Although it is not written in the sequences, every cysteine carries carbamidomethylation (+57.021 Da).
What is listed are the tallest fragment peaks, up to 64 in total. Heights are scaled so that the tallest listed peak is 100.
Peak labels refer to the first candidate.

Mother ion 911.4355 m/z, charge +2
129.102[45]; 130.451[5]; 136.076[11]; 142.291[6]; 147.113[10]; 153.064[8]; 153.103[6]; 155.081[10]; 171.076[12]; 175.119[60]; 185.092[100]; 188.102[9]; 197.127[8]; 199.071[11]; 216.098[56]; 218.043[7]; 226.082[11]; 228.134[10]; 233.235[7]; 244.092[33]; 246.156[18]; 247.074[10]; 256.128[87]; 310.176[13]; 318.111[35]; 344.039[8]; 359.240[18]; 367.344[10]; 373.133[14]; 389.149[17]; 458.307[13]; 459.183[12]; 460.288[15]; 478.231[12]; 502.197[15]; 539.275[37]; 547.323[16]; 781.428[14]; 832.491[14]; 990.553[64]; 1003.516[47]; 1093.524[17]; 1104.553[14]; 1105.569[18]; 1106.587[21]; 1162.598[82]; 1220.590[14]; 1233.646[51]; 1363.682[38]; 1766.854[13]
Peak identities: 175.119 [y1+ +R]; 246.156 [y2+ +A]; 359.240 [y3+ +L]; 458.307 [y4+ +V]; 832.491 [y8+]; 990.553 [y10+ +GT]; 1162.598 [y12+ +GD]; 1233.646 [y13+ +A]; 216.098 [b2+ +NT]; 459.183 [b4+ +NE]; 199.071 [b2-NH3+]; 188.102 [a2+]; 244.092 [internal AGD]; 373.133 [internal NEE]
Likeliest peptide: NTNEEAGDGTTTATVLAR at M+1
Posterior probability: 90%
Lower-ranked matches: n/a
Chemical formula: C72H121N23O32; Matched intensity: 38%; Backbone bonds with an ion: 10 of 17; Organism: Homo sapiens; Neutral mass: 1820.856 Da (M+1 peak); Residues the ladder does not order: N1-T2, N3-E4, G7-D8, G9-T10, T11-T14

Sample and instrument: Organism: Homo sapiens. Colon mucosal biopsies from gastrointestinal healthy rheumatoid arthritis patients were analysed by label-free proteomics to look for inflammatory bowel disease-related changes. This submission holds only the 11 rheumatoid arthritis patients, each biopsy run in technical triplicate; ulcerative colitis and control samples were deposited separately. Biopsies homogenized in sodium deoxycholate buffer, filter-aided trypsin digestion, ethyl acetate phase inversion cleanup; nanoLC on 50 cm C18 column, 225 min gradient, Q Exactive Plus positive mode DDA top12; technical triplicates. Sample details: material: colon mucosa biopsy; clinical group: rheumatoid arthritis, gastrointestinal healthy; method: label-free LC-MS/MS, Q Exactive Plus, positive DDA. The technique used to fragment the peptides was HCD.